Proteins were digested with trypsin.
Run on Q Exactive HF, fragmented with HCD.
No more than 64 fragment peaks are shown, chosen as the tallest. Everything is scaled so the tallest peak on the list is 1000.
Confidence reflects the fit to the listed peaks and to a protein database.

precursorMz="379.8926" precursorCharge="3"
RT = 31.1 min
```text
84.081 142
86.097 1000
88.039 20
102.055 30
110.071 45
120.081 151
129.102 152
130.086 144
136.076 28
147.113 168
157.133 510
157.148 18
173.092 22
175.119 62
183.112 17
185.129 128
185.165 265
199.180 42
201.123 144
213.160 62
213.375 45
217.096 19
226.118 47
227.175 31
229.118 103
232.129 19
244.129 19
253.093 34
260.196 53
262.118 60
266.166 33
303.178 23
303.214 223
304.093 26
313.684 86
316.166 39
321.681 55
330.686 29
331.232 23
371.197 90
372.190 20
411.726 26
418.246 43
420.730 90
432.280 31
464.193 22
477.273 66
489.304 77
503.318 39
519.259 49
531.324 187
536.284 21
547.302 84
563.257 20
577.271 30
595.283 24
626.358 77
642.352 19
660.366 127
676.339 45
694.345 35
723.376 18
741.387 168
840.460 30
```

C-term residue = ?
Lysine, symbol K.

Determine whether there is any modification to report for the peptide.
No.

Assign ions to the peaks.
147.11	y1
260.20	y2
489.30	y5
626.36	y6
313.68	y6(2+)
741.39	y7
371.20	y7(2+)
840.46	y8
420.73	y8(2+)
477.27	y9(2+)
185.13	b2
129.10	y1-H2O
130.09	y1-NH3
201.12	y4-NH3(2+)
723.38	y7-H2O
411.73	y8-H2O(2+)
157.13	a2
185.17	int LV-CO
199.18	int LL-CO
213.16	int LV
227.18	int LL
253.09	int DH
84.08	imm K-NH3
86.10	imm L/I
88.04	imm D
110.07	imm H

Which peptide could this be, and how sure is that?
ALLVDHAGTIK, 0.99

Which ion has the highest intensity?
m/z 86.097 corresponds to imm L/I, i.e. the immonium ion of leucine or isoleucine.

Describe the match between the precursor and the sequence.
From the calculated m/z, 379.8924, an error of +0.5 ppm follows.

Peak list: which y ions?
y1, y2, y5, y6, y7, y8 and y9.

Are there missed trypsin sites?
Zero.